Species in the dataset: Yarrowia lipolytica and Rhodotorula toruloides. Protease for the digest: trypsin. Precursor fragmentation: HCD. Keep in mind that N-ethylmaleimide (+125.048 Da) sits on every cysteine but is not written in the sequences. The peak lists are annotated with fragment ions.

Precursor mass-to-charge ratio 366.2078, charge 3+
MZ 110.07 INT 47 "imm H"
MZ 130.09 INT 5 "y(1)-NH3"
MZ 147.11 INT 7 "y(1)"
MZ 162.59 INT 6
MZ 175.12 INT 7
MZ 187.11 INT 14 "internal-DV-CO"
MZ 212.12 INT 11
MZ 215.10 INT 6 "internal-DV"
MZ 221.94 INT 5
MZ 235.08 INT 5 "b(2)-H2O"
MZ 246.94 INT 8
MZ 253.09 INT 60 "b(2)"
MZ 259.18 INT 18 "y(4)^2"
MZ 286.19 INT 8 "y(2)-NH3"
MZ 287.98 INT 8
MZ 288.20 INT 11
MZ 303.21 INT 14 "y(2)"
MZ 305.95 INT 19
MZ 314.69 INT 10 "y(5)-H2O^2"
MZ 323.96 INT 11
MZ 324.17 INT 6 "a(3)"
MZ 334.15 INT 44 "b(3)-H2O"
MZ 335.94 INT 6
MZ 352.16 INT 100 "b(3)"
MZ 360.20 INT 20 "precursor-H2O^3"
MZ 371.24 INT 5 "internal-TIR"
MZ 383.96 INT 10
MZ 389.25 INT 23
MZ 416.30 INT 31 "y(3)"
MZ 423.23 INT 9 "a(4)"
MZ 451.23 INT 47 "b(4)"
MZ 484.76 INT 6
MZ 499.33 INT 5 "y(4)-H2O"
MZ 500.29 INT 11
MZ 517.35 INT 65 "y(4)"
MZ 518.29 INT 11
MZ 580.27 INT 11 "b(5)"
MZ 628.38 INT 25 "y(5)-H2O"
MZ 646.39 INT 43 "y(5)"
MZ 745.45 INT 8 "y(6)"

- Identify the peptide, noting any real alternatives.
  HDVVETIRK
P(correct): 99%
Close rivals: none

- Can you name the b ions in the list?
  b2, b3, b4 and b5.

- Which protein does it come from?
  RHTO0S01e09890g1_1 (RHTO0S_01e09890g, A0A061AEF6, Rhodotorula toruloides), residues 398 to 406 (not unique: other genes encoding it, 2).